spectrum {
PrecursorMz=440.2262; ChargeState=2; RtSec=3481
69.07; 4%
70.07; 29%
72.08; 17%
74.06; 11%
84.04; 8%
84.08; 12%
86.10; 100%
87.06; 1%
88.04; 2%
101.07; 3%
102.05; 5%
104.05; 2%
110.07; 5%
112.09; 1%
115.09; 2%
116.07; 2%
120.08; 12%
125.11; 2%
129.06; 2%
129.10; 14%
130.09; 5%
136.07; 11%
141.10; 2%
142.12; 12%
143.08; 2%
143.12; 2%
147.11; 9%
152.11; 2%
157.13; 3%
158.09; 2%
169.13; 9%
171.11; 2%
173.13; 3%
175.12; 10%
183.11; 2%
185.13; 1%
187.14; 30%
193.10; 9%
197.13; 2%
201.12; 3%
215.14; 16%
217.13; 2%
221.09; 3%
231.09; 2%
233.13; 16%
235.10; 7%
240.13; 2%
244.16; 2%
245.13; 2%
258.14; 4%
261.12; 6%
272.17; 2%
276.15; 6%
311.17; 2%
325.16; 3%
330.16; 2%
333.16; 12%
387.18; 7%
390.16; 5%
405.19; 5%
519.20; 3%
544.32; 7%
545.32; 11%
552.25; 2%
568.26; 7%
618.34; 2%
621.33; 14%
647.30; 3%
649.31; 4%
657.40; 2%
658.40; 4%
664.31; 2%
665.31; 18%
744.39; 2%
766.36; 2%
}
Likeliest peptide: ITP[Oxidation]FEEK
How sure: tentative
Precursor neutral mass: 878.438 Da
Peak annotations: 86.10 = imm. L/I, 187.14 = a2, 70.07 = imm. P, 665.31 = y5, 215.14 = b2, 129.10 = y1-18, 84.08 = imm. K-17, 120.08 = imm. F, 333.16 = y5^2, 74.06 = imm. T, 147.11 = y1, 84.04 = imm. E-18, 387.18 = y3-18, 276.15 = y2, 261.12 = internal P[Oxidation]F, 405.19 = y3, 130.09 = y1-17, 102.05 = imm. E, 390.16 = internal P[Oxidation]FE, 258.14 = y2-18, 647.30 = y5-18, 519.20 = internal P[Oxidation]FEE, 197.13 = b2-18, 766.36 = y6

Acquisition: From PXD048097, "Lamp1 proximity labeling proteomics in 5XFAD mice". Species: Mus musculus. Experimental condition: treatment: proximity labeling with Lamp1 bait. The digestion used trypsin. For these measurements the instrument was Q Exactive and fragmentation was done by HCD.